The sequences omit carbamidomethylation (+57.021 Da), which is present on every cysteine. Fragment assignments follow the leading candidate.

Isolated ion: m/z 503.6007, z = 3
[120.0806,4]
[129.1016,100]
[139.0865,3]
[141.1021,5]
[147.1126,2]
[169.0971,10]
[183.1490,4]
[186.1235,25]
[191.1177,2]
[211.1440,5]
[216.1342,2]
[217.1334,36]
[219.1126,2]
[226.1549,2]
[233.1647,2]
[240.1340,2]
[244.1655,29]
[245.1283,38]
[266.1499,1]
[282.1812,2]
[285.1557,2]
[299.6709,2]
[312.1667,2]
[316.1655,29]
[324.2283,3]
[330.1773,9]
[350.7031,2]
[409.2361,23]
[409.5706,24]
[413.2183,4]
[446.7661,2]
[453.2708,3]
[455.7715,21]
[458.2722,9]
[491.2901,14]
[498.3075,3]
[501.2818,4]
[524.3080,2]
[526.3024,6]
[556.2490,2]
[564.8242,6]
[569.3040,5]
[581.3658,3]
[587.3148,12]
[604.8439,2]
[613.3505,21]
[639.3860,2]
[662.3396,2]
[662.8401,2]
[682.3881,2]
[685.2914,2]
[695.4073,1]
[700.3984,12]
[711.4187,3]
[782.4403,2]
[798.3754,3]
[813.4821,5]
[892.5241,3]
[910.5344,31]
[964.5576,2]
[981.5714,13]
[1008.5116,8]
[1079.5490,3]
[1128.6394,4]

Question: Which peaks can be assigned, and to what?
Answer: 147.11 [y1], 556.25 [y4], 685.29 [y5], 798.38 [y6], 1008.51 [y8], 1079.55 [y9], 662.34 [y11(2+)], 186.12 [b2], 501.28 [b5], 299.67 [b6(2+)], 711.42 [b7], 129.10 [y1-18], 216.13 [y2-98], 330.18 [y3-98], 458.27 [y4-98], 587.31 [y5-98], 700.40 [y6-98], 350.70 [y6-98(2+)], 813.48 [y7-98], 910.53 [y8-98], 455.77 [y8-98(2+)], 981.57 [y9-98], 491.29 [y9-98(2+)], 1128.64 [y10-98], 564.82 [y10-98(2+)], 613.35 [y11-98(2+)], 169.10 [b2-17], 266.15 [b3-17], 413.22 [b4-17], 282.18 [internal APL], 316.17 [internal PFA], 324.23 [internal PLL], 453.27 [internal PLLE], 526.30 [internal PFAPL], 581.37 [internal PLLEK], 639.39 [internal PFAPLL], 695.41 [internal PLLEKN], 120.08 [immonium F], 662.84 [y11(2+) 13C]

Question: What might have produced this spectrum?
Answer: GKPFAPLLEKNS(ph)K
Chance of being right: 99%